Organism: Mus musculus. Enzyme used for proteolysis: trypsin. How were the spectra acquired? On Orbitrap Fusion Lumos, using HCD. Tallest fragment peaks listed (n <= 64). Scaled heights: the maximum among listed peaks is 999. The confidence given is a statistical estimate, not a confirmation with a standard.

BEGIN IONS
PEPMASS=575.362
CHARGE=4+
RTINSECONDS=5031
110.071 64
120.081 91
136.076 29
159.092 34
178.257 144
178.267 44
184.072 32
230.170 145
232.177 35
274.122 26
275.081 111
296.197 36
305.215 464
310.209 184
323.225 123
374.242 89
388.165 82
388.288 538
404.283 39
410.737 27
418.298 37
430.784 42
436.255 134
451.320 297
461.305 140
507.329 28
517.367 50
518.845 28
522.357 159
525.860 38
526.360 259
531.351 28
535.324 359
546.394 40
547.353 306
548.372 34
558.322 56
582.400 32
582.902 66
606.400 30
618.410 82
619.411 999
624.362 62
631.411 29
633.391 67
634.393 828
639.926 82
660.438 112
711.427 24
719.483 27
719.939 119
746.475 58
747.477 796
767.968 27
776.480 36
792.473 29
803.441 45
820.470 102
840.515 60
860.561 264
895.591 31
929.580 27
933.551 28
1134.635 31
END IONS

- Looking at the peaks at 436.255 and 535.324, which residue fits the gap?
  It works out to 99.069, which fits valine (V) (residue mass 99.068).

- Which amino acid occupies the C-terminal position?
  That is lysine (K).

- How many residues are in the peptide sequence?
  Its length is 12 residues.

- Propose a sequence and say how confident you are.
  [TMTpro]-MVVLLC[Carbamidomethyl]NLK[TMTpro]PAK[TMTpro] [high, 99%]

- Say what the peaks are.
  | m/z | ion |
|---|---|
| 451.320 | y1 +K[TMTpro] |
| 522.357 | y2 +A |
| 619.411 | y3 +P |
| 310.209 | y3^2 |
| 526.360 | y4^2 +K[TMTpro] |
| 582.902 | y5^2 +L |
| 639.926 | y6^2 +N |
| 719.939 | y7^2 +C[Carbamidomethyl] |
| 776.480 | y8^2 +L |
| 436.255 | b1 +[TMTpro]-M |
| 535.324 | b2 +V |
| 634.393 | b3 +V |
| 747.477 | b4 +L |
| 860.561 | b5 +L |
| 1134.635 | b7 +C[Carbamidomethyl]N |
| 840.515 | b9^2 +LK[TMTpro] |
| 631.411 | y6-NH3^2 |
| 711.427 | y7-NH3^2 |
| 767.968 | y8-NH3^2 |
| 507.329 | a2 |
| 606.400 | a3 |
| 719.483 | a4 |
| 274.122 | internal LC[Carbamidomethyl] |
| 275.081 | internal C[Carbamidomethyl]N |
| 388.165 | internal LC[Carbamidomethyl]N |
| 546.394 | internal LK[TMTpro] |
| 660.438 | internal NLK[TMTpro] |
| 820.470 | internal C[Carbamidomethyl]NLK[TMTpro] |
| 305.215 | cleaved tag |

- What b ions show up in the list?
  b1, b2, b3, b4, b5, b7 and b9.